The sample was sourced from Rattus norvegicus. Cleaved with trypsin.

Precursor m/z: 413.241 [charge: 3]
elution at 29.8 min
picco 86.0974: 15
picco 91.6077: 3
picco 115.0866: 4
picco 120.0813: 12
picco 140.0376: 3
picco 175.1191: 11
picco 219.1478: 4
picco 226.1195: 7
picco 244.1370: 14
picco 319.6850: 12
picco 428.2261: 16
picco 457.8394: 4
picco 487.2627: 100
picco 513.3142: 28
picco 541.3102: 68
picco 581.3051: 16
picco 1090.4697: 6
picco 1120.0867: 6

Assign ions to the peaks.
{"imm. L/I": 86.0974, "y1": 175.1191, "int. PQ": 226.1195, "b6++": 319.6850, "b4": 428.2261, "y4": 487.2627, "a5": 513.3142, "b5": 541.3102}

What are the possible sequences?
SRPSLPLPQSR
Probability: 99%
Next best: none in contention

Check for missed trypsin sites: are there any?
No site was missed.

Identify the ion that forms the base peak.
Identity of m/z 487.2627: y4 - the last 4 residues (PQSR), charge 1+.

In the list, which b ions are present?
b4, b5 and b6.